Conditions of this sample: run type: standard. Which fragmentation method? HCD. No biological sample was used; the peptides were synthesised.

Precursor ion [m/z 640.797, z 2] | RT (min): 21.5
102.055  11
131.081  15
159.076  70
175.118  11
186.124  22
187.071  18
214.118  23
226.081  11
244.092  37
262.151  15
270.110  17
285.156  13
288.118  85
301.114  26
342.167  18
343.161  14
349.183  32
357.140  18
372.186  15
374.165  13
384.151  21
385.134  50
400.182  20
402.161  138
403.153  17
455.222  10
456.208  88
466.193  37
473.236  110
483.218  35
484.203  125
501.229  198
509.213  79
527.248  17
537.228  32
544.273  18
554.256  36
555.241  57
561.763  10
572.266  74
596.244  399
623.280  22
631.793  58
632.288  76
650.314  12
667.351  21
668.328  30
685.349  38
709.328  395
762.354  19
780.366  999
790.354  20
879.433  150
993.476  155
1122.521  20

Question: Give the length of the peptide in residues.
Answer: The peptide is 12 residues long.

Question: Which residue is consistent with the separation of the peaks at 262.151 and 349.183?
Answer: Measured gap 87.032 versus residue mass 87.032: a match to serine (S).

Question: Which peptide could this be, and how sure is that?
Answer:
1. TGENVALSC(cam)SSR (near certain, 99%)

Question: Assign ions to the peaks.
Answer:
780.37: y7
596.24: y5
709.33: y6
501.23: b5
993.48: y9
879.43: y8
402.16: b4
484.20: b5-NH3
473.24: a5
288.12: b3
509.21: y4
632.29: precursor-NH3++
572.27: b6
159.08: b2
631.79: precursor-H2O++
555.24: b6-NH3
385.13: b4-NH3
685.35: b7
244.09: internal EN
554.26: b6-H2O
483.22: b5-H2O
349.18: y3
668.33: b7-NH3
301.11: internal GEN
214.12: internal NV
186.12: internal NV-CO
384.15: b4-H2O
400.18: internal GENV
1122.52: y10
762.35: y7-H2O
187.07: internal GE
544.27: a6
270.11: b3-H2O
131.08: a2
262.15: y2
343.16: internal ENV
374.17: a4
285.16: internal NVA
175.12: y1
226.08: internal EN-H2O
102.06: immonium E
561.76: y10++

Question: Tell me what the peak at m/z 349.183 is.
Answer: The annotation at m/z 349.183 is y3, which stands for the last 3 residues (SSR), charge 1+.

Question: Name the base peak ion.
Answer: Identity of m/z 780.366: y7 - the last 7 residues (ALSCSSR), charge 1+.